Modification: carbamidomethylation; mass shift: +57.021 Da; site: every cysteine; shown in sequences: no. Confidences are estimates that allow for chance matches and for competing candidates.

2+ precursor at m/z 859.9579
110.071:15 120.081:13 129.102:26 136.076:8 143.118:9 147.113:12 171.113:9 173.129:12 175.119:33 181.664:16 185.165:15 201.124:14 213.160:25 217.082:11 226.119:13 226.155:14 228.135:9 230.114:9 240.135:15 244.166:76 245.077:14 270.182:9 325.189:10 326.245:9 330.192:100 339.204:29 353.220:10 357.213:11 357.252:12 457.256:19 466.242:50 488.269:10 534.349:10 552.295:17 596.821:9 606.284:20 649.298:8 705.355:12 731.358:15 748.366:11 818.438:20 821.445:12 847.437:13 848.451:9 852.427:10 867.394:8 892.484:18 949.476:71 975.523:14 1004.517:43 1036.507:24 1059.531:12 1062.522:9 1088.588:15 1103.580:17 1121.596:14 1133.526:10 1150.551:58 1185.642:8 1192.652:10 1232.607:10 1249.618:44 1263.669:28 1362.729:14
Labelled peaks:
175.119 y1+
466.242 y4+
852.427 y8+
949.476 y9+
1036.507 y10+
1150.551 y11+
1249.618 y12+
270.182 b3+
357.213 b4+
1133.526 y11-NH3+
339.204 b4-H2O+
129.102 a2+
136.076 Imm-Y
Sequence: VGLSIVNSPGTIDAGYR (prob. 98%)
Modifications: none
Calculated monoisotopic mass: 1717.8999 Da
Error: +0.8 ppm
Matched intensity: 31%
Cleavages seen: 9 of 16
From protein: Deoxyuridine 5'-triphosphate nucleotidohydrolase (dut, P9WNS5)

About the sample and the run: Sample origin: Mycobacterium tuberculosis H37Rv. Proteolysis was carried out with trypsin. The peptides were measured on Orbitrap Eclipse.